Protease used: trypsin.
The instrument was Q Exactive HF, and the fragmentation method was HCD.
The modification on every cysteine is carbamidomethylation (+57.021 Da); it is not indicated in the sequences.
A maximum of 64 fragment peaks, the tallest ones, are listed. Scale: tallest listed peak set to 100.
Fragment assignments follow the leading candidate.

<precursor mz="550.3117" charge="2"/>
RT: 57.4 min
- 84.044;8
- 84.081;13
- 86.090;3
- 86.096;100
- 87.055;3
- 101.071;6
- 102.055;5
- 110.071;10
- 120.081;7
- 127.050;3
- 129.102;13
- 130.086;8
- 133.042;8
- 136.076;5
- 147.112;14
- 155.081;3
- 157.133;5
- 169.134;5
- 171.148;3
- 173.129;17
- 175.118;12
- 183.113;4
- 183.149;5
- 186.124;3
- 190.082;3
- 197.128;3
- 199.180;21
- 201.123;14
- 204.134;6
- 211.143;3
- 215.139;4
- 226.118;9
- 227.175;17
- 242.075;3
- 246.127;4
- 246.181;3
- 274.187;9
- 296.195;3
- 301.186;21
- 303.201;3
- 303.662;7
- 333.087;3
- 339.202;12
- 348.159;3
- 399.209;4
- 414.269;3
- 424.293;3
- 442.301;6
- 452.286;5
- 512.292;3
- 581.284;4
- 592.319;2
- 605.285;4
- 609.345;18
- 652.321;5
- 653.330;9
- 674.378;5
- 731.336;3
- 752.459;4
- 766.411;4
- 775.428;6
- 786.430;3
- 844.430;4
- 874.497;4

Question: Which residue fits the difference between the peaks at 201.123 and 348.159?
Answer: With a residue mass of 147.035, methionine (M) with oxidation matches the gap of 147.036.

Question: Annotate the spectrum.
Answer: 84.044 [imm. Q-NH3], 84.081 [imm. K-NH3], 86.096 [imm. L/I], 101.071 [imm. Q], 129.102 [y1-H2O], 130.086 [y1-NH3], 147.112 [y1], 173.129 [a2], 183.113 [b2-H2O], 186.124 [y2-H2O], 201.123 [b2], 204.134 [y2], 301.186 [y3], 339.202 [internal PQI], 348.159 [b3], 414.269 [y4], 452.286 [internal PQII], 752.459 [y7]

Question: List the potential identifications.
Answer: SLM[Oxidation]PQIIPGK
Probability: 0.99

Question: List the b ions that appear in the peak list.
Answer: b2 and b3.

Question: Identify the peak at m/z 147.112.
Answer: At m/z 147.112 the ion is y1, which denotes the last residue (K), charge 1+.

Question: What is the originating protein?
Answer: Protein O-mannosyl-transferase TMTC3 (TMTC3, Q6ZXV5, Homo sapiens), residues 508 to 517.

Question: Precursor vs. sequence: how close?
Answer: The error is -1.7 ppm relative to the theoretical m/z of 550.3126.